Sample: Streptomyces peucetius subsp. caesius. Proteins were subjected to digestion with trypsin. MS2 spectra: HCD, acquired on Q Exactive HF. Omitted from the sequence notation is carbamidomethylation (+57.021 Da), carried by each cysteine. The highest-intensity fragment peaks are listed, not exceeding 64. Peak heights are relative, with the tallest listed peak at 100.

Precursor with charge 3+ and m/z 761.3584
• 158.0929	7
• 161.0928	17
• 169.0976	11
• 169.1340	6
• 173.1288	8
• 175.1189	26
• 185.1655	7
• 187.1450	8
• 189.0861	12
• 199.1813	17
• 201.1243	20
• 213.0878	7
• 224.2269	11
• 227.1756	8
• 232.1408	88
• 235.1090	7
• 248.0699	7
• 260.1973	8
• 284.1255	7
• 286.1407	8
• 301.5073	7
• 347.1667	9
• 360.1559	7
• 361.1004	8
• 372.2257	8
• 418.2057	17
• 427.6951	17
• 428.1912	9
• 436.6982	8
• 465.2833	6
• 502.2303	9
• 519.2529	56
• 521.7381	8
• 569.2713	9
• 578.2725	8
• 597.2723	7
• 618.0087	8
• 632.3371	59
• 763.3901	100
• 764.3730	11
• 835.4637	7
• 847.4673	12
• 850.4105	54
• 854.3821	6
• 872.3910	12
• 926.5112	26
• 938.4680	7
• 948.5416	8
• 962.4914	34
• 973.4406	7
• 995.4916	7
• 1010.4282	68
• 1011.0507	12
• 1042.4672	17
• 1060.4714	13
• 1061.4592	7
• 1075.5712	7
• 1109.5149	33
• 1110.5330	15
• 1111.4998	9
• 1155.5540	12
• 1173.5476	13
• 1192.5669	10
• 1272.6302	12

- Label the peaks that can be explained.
  158.09 (y(1)-NH3); 161.09 (a(2)); 173.13 (internal-SL-CO); 175.12 (y(1)); 189.09 (b(2)); 201.12 (internal-SL); 232.14 (y(2)); 248.07 (internal-CS); 286.14 (b(3)); 347.17 (y(3)); 418.21 (y(4)); 502.23 (y(5)-NH3); 519.25 (y(5)); 521.74 (b(10)-H2O 2+); 569.27 (a(6)); 578.27 (b(11)-H2O 2+); 597.27 (b(6)); 632.34 (y(6)); 763.39 (y(7)); 850.41 (y(8)); 973.44 (b(9)); 1010.43 (y(9)); 1042.47 (b(10)-H2O); 1060.47 (b(10)); 1109.51 (y(10)); 1155.55 (b(11)-H2O); 1173.55 (b(11)); 1272.63 (b(12))

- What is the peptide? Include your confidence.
  TSPSSHFTQSLVCSMLTADGR (prob. 85%); else TSPSSHFQTSLVCSMLTADGR (prob. 10%)
Two adjacent residues could be the other way round.